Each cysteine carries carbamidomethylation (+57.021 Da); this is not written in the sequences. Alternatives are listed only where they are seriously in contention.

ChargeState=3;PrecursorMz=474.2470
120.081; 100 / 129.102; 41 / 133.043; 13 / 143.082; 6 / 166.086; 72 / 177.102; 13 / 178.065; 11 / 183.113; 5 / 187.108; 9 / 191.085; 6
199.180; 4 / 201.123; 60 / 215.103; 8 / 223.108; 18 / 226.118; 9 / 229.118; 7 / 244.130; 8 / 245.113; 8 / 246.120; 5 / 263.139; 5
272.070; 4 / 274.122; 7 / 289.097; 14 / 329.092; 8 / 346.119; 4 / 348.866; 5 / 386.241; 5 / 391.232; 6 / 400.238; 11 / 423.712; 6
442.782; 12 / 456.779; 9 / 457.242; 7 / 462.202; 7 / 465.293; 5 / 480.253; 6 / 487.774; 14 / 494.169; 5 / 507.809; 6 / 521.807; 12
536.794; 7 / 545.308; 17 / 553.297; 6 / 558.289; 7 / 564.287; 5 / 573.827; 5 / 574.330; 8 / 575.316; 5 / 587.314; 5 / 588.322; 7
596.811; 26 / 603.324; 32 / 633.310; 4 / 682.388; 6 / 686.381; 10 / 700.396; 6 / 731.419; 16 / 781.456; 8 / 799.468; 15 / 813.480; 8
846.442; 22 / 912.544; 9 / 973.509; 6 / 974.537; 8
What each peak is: y1+ +F (166.086), y2+ +P (263.139), y5+ +PRS (603.324), y6+ +K (731.419), y7+ +D (846.442), y8+ +K (974.537), y8++ (487.774), y9++ +M (553.297), y10++ +S (596.811), b2+ +DL (229.118), a2+ (201.123), int. KD (244.130), int. SMKD (462.202), F immonium (120.081)
Peptide call: DLSMKDKPRSPF
Estimated confidence: confident
Mods: none | Calculated monoisotopic mass: 1419.7180 Da | Bond coverage: 8 of 11 | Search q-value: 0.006 | Protein: Rab11 family-interacting protein 5 (RAB11FIP5, Q9BXF6) | Residues: 179-190 | Precursor neutral mass: 1419.719 Da | Order not shown by the fragments: D1-L2, P8-S10
Another precursor seems to contribute: VDKNTKIICQGF, charge 3, m/z 474.92; its peaks: b2+ (215.103), y2+ (223.108), b4+ (457.242), b5+ (558.289), b6+ (686.381), b7+ (799.468)

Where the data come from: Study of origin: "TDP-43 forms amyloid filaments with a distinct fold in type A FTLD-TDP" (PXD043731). In terms of species, the sample is from Homo sapiens. For digestion, chymotrypsin was used. Spectra were recorded on Orbitrap Eclipse using HCD fragmentation.